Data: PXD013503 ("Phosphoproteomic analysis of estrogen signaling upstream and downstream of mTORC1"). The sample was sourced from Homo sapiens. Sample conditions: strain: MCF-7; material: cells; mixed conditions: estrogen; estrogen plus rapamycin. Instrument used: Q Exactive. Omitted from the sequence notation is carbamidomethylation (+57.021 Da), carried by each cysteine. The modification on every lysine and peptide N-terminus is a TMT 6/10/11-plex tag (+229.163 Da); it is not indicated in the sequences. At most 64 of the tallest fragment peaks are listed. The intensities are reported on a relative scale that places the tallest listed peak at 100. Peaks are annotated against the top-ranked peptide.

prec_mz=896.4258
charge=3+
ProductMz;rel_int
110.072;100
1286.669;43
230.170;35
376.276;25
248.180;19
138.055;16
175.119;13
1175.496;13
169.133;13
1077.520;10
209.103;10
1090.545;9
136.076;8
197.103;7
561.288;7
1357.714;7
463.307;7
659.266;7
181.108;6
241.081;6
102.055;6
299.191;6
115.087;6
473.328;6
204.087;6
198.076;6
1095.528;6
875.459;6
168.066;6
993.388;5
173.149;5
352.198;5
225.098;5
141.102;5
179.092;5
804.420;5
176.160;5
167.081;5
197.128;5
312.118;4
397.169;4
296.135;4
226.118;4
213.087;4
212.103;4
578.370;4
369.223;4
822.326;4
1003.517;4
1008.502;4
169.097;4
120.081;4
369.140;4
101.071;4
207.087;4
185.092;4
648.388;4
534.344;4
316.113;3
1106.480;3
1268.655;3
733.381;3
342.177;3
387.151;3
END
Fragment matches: Imm-H 110.072; Imm-F 120.081; Imm-Y 136.076; internal AP-CO 141.102; internal SP-H2O 167.081; internal AP 169.097; internal PV-CO 169.133; y1 175.119; internal HA-CO 181.108; internal SP 185.092; internal SH-CO 197.103; internal PV 197.128; internal SH-H2O 207.087; internal HA 209.103; internal SH 225.098; whole tag 230.170; internal SHA 296.135; y3-NH3 342.177; b1 397.169; b3-H3PO4 561.288; b3 659.266; y7 733.381; y8 804.420; b4 822.326; y9 875.459; b6 993.388; y11 1003.517; b7-H3PO4 1008.502; y12 1090.545; b8-H3PO4 1095.528; b7 1106.480; b8-H2O 1175.496; y14-H2O 1268.655; y14 1286.669; y15 1357.714
Suggested sequence: S[+79.9663]FDYGNLSHAPVSGAAASTVSPSR
Confidence: firm, 99%
Theoretical neutral mass: 2686.2591 Da
Intensity explained: 66%
Cleavages seen: 13 of 23
Residues the ladder does not order: F2-D3, G5-N6, S8-H9, P11-V12, G14-A15, S18-S23